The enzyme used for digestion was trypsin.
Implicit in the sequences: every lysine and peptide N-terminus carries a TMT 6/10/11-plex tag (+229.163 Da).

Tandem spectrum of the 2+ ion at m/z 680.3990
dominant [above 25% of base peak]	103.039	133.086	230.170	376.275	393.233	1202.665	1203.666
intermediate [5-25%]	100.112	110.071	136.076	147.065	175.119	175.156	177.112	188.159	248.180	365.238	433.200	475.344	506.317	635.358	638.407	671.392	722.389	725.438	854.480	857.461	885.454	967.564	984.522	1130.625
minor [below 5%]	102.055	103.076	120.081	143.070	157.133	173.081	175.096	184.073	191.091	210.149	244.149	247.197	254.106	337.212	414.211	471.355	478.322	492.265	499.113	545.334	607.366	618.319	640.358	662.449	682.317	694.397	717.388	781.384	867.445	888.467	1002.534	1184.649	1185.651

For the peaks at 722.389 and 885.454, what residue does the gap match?
Subtraction gives 163.065, which matches the residue mass of tyrosine (Y) (163.063).

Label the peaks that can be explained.
376.275 (y1+ +K), 475.344 (y2+ +V), 638.407 (y3+ +Y), 725.438 (y4+ +S), 854.480 (y5+ +E), 967.564 (y6+ +L), 393.233 (b1+ +Y), 506.317 (b2+ +L), 635.358 (b3+ +E), 722.389 (b4+ +S), 885.454 (b5+ +Y), 984.522 (b6+ +V), 867.445 (b5-H2O+), 365.238 (a1+), 478.322 (a2+), 607.366 (a3+), 694.397 (a4+), 857.461 (a5+), 671.392 (prec-H2O++), 102.055 (imm E), 136.076 (imm Y), 230.170 (whole tag)

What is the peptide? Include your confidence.
- YLESYVK [secure, 99%]

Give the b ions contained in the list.
b1, b2, b3, b4, b5 and b6.

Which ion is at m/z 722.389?
Ion: b4+. m/z: 722.389. Corresponds to the first 4 residues (YLES), charge 1+.